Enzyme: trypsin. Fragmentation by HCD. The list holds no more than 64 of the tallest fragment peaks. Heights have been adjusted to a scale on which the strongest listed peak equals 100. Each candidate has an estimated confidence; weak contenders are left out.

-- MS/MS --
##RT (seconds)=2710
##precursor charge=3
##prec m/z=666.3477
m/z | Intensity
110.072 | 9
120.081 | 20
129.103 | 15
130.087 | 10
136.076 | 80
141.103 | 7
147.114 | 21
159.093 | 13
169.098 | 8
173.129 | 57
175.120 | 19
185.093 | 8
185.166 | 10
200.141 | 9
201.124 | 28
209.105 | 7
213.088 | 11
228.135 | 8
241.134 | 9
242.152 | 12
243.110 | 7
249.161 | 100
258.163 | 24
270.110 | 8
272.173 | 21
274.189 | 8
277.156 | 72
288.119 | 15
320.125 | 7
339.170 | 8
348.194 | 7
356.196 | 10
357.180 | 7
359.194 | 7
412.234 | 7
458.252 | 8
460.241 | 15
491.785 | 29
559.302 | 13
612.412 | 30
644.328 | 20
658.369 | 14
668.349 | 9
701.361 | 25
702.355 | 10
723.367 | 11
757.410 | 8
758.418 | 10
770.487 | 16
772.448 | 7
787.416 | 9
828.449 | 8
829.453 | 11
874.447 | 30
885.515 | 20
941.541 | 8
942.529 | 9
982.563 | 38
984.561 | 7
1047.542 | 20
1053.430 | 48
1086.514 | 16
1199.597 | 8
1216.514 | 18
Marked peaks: 147.114 y(1) +K, 412.234 y(3) +HQ, 1086.514 y(9), 1199.597 y(10) +I, 201.124 b(2) +SI, 129.103 y(1)-H2O, 130.087 y(1)-NH3, 173.129 a(2), 110.072 H immonium, 120.081 F immonium
Candidates, best first:
* SIIQNIEIGTMFTHHQK: 90%
Modifications: none; Molecular formula: C88H141N25O26S; Calculated monoisotopic mass: 1996.0200 Da; Precursor error: +0.6 ppm; Bonds covered: 5 of 16; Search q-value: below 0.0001; Neutral mass: 1996.021 Da; Order taken from the database: S1-I2, I3-E7, G9-H14, H15-Q16